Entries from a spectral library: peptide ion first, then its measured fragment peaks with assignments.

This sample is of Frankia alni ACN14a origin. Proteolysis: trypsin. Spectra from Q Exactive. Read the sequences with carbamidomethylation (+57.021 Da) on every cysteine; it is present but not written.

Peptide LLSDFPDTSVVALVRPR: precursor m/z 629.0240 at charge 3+
mz 136.076 abund 4 / mz 175.119 abund 14 [y(1)] / mz 187.108 abund 6 [SV internal] / mz 197.129 abund 4
mz 199.181 abund 82 [a(2)] / mz 201.124 abund 6 [LS internal] / mz 213.087 abund 7 [PD internal] / mz 215.103 abund 6
mz 227.175 abund 27 [b(2)] / mz 272.171 abund 10 [y(2)] / mz 298.140 abund 4 [LSD-H2O internal] / mz 314.136 abund 6 [PDT internal]
mz 316.151 abund 6 [LSD internal] / mz 350.135 abund 8 [SDF internal] / mz 435.224 abund 4 / mz 497.283 abund 11
mz 527.341 abund 4 [y(4)] / mz 549.344 abund 58 [y(10)^2] / mz 606.860 abund 13 [y(11)^2] / mz 646.381 abund 4 [y(12)-H2O^2]
mz 646.876 abund 5 [y(12)-NH3^2] / mz 655.383 abund 98 [y(12)^2] / mz 694.440 abund 6 [y(6)-NH3] / mz 711.465 abund 10 [y(6)]
mz 715.451 abund 5 / mz 720.411 abund 5 [y(13)-NH3^2] / mz 728.918 abund 88 [y(13)^2] / mz 786.432 abund 16 [y(14)^2]
mz 786.933 abund 18 [y(14)^2 isotope] / mz 793.507 abund 7 [y(7)-NH3] / mz 810.531 abund 9 [y(7)] / mz 820.934 abund 5 [y(15)-H2O^2]
mz 821.447 abund 4 / mz 829.948 abund 100 [y(15)^2] / mz 834.947 abund 4 / mz 835.440 abund 5
mz 886.487 abund 14 [y(16)^2] / mz 928.558 abund 7 / mz 996.636 abund 4 [y(9)] / mz 1057.594 abund 5
Conf.: 99%

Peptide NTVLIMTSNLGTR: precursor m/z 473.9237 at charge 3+
mz 104.053 abund 15 [immonium M] / mz 120.081 abund 100 / mz 129.103 abund 27 / mz 143.118 abund 18
mz 157.134 abund 17 / mz 159.092 abund 15 / mz 169.134 abund 11 / mz 170.061 abund 11
mz 171.076 abund 13 / mz 173.092 abund 10 / mz 175.119 abund 54 [y(1)] / mz 176.143 abund 11
mz 185.129 abund 12 / mz 185.165 abund 12 / mz 187.144 abund 10 / mz 199.180 abund 14
mz 213.160 abund 10 / mz 216.098 abund 11 [b(2)] / mz 217.134 abund 16 / mz 237.128 abund 13
mz 297.155 abund 10 [b(3)-H2O] / mz 315.167 abund 12 [b(3)] / mz 333.189 abund 25 [y(3)] / mz 342.706 abund 21
mz 345.224 abund 13 / mz 416.262 abund 36 / mz 428.256 abund 11 [b(4)] / mz 446.273 abund 10 [y(4)]
mz 488.283 abund 13 / mz 502.251 abund 11 / mz 507.787 abund 16 / mz 529.345 abund 16
mz 557.320 abund 13 / mz 560.314 abund 11 [y(5)] / mz 620.318 abund 18 / mz 647.349 abund 16 [y(6)]
mz 684.409 abund 14 / mz 748.399 abund 12 [y(7)] / mz 759.442 abund 10 / mz 776.406 abund 12
Conf.: 99%